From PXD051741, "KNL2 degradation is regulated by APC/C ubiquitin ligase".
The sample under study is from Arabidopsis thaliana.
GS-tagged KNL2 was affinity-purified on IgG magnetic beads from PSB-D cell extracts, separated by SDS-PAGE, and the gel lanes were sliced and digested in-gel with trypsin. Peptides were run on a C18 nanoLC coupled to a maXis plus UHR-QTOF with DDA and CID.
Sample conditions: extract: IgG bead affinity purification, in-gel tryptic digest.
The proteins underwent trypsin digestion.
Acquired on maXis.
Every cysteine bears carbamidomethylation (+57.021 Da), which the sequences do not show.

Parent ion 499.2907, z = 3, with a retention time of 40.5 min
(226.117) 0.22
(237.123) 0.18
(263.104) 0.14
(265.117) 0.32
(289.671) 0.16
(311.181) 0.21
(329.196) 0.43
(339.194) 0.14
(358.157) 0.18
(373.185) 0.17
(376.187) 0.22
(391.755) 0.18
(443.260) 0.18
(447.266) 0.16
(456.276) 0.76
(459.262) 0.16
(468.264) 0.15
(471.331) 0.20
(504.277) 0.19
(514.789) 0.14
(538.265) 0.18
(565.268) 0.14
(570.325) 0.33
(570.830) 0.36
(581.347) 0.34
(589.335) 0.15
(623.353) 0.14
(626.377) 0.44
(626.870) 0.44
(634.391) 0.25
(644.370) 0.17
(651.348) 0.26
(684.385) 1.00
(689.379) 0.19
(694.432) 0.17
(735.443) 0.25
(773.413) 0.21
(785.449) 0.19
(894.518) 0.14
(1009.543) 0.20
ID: KDLLDEALLRPGR
Posterior probability: 0.99
Precursor neutral mass: 1494.850 Da
Residues the ladder does not order: L4-D5, A7-R10, P11-R13
Peak assignments: [(226.117, "b2-H2O"), (311.181, "y3-H2O"), (329.196, "y3"), (391.755, "y7++"), (447.266, "y8-H2O++"), (456.276, "y8++"), (468.264, "y4-NH3"), (570.325, "y10++"), (570.830, "y10++ 13C"), (581.347, "y5-NH3"), (626.870, "y11++"), (684.385, "y12++"), (694.432, "y6-NH3"), (894.518, "y8-NH3"), (1009.543, "y9-NH3")]